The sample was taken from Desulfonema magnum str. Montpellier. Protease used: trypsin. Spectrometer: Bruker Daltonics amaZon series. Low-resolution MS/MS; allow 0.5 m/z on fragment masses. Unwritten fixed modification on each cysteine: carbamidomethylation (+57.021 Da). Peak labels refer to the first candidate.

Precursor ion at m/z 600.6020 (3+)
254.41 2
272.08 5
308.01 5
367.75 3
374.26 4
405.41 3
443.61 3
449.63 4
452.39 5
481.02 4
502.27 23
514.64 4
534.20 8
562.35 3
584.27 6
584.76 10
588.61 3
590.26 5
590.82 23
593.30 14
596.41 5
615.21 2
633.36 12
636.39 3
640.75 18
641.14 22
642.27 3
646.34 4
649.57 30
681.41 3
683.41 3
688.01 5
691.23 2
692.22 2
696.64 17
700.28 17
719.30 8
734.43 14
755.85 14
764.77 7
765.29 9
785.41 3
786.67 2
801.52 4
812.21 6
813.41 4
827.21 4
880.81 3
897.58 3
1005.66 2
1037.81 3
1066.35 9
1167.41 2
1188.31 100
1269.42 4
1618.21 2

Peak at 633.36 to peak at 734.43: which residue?
For a gap of 101.07, the match is threonine (T), with residue mass 101.05.

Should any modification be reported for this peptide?
Modifications to report: none.

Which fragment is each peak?
- 272.08: y2 +PR
- 502.27: y4 +TE
- 633.36: y5 +M
- 734.43: y6 +T
- 367.75: y6++
- 897.58: y7 +Y
- 1066.35: b8
- 534.20: b8++
- 1167.41: b9 +T
- 584.27: b9++
- 649.57: b10++ +M
- 700.28: b11++ +T
- 765.29: b12++ +E
- 615.21: y5-H2O
- 640.75: b10-H2O++
- 691.23: b11-H2O++
- 755.85: b12-H2O++

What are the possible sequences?
HFQGCICYTMTEPR
Estimated confidence: secure, 99%
Alternative assignments: -

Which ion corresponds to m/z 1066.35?
The peak at m/z 1066.35 is the ion b8, which here means the first 8 residues (HFQGCICY), charge 1+.

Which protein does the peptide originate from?
Pyruvate carboxylase subunit B, PycB-like (dnm_059070, A0A975GQF6), residues 159 to 172.

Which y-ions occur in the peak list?
y2, y4, y5, y6 and y7.